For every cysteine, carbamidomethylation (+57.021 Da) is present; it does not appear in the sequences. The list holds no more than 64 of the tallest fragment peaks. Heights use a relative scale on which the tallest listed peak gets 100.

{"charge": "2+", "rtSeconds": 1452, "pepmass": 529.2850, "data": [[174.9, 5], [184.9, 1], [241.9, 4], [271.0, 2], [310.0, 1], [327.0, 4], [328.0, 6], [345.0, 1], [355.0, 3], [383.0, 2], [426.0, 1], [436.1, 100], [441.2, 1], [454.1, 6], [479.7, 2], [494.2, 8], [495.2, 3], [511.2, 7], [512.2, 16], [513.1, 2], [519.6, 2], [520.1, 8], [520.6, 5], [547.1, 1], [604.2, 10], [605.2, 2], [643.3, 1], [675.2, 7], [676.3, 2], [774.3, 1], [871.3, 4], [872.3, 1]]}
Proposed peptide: VSPVAGDASVR
Conf.: 0.99
Calculated mass: 1056.5564 Da; Mass error: -0.9 ppm; Bonds covered: 6 of 10; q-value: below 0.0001; Measured neutral mass: 1056.555 Da; Stretches of unproven order: P3-V4, D7-V10
Assigned peaks: y1 at 174.9; a4 at 355.0; y9++ or b5-H2O at 436.1; b5 at 454.1; y10++ at 479.7; b6-NH3 at 494.2; b6-NH3 13C at 495.2; b6 at 511.2; precursor-H2O++ at 520.1; y6 at 604.2; y6 13C at 605.2; y7 at 675.2; y7 13C at 676.3; y9 at 871.3; y9 13C at 872.3

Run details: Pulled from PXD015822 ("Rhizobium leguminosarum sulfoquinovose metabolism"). The analysed material came from Rhizobium cf. leguminosarum. Conditions of this sample: material: whole cell lysate; treatment: sulfoquinovose. The protease here was trypsin. Spectra were recorded on LTQ Orbitrap Elite using CID fragmentation. Fragment masses are of low resolution, good to about 0.5 m/z.